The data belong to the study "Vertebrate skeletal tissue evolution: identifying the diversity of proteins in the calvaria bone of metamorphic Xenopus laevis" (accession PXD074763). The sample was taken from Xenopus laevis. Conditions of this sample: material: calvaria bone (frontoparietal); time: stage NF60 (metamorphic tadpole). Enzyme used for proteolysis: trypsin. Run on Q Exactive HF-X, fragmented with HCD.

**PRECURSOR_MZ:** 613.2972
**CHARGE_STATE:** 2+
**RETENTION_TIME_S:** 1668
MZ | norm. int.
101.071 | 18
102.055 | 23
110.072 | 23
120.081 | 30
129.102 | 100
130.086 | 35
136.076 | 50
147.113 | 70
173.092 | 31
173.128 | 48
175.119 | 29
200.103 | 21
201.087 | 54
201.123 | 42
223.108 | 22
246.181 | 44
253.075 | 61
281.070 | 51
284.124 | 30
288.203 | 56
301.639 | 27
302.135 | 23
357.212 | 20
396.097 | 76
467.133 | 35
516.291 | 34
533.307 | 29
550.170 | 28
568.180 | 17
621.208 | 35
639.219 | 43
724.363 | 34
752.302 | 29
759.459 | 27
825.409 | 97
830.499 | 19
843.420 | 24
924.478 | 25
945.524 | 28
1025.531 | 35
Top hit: C[+39.9949]HDATAIVEVK
ID confidence: moderate, 75%
Matched peaks:
- immonium E, 102.06
- immonium H, 110.07
- y1-H2O, 129.10
- y1-NH3, 130.09
- y1, 147.11
- int AT, 173.09
- y2, 246.18
- a2, 253.08
- b2, 281.07
- y3-H2O, 357.21
- b3, 396.10
- b4, 467.13
- b5-H2O, 550.17
- b5, 568.18
- b6-H2O, 621.21
- b6, 639.22
- b7, 752.30
- y7, 759.46
- y8, 830.50
- y9, 945.52